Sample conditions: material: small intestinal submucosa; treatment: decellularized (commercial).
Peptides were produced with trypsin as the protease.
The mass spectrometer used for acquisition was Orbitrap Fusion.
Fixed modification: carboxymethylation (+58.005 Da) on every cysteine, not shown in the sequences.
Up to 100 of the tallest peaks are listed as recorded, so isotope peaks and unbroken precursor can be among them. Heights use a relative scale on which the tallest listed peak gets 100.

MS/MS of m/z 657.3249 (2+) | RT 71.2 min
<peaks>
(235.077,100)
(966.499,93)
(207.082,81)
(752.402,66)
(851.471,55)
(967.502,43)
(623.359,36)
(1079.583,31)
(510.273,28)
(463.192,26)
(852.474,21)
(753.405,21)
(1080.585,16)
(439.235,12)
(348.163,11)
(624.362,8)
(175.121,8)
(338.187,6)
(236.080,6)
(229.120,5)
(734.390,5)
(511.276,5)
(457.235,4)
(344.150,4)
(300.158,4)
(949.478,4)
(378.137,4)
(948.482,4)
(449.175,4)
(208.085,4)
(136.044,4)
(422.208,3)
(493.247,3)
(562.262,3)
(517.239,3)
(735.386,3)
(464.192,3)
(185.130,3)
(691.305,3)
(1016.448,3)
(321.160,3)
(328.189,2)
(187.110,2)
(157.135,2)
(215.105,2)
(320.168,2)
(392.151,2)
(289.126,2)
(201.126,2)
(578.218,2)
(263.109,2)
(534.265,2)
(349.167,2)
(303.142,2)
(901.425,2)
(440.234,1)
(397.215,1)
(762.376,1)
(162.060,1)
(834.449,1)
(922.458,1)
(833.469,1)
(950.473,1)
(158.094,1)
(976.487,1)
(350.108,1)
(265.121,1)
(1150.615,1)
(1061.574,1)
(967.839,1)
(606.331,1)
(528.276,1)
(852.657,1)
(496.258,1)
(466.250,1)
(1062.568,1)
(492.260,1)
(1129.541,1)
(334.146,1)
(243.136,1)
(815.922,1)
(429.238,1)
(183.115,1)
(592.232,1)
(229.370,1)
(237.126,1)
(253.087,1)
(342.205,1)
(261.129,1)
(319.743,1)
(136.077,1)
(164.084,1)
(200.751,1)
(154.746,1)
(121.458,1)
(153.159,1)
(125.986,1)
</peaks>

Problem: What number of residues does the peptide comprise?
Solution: It has 11 residues.

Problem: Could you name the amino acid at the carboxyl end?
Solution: That is arginine (R).

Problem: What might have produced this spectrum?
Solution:
  M[Dioxidation]ALDVEIATYR, probable, 90%

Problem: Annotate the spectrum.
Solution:
136.044  a1
136.077  imm. Y
157.135  internal-AL-CO
158.094  y1-NH3
175.121  y1
185.130  internal-AL
187.110  internal-DV-CO
201.126  internal-LD-CO
207.082  a2
208.085  a2 isotope
215.105  internal-DV
229.120  internal-LD
235.077  b2
236.080  b2 isotope
237.126  internal-TY-CO
243.136  internal-EI
265.121  internal-TY
300.158  internal-ALD
320.168  a3
321.160  y2-NH3
328.189  internal-LDV
338.187  y2
342.205  internal-VEI
344.150  internal-DVE
348.163  b3
349.167  b3 isotope
422.208  y3-NH3
439.235  y3
440.234  y3 isotope
457.235  internal-LDVE
463.192  b4
464.192  b4 isotope
492.260  y4-H2O
493.247  y4-NH3
510.273  y4
511.276  y4 isotope
534.265  a5
562.262  b5
606.331  y5-NH3
623.359  y5
624.362  y5 isotope
691.305  b6
734.390  y6-H2O
752.402  y6
753.405  y6 isotope
833.469  y7-H2O
834.449  y7-NH3
851.471  y7
852.474  y7 isotope
948.482  y8-H2O
949.478  y8-NH3
950.473  y8-NH3 isotope
966.499  y8
967.502  y8 isotope
1061.574  y9-H2O
1062.568  y9-H2O isotope
1079.583  y9
1080.585  y9 isotope
1150.615  y10

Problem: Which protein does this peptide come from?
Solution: Desmin (DES, P02540), residues 397 to 407 (other genes whose proteins hold it: 1).

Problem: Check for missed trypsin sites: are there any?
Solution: Zero.

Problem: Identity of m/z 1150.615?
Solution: m/z: 1150.615 | Ion: y10 | Description: the last 10 residues (ALDVEIATYR), charge 1+

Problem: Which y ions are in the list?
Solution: y1, y2, y3, y4, y5, y6, y7, y8, y9 and y10.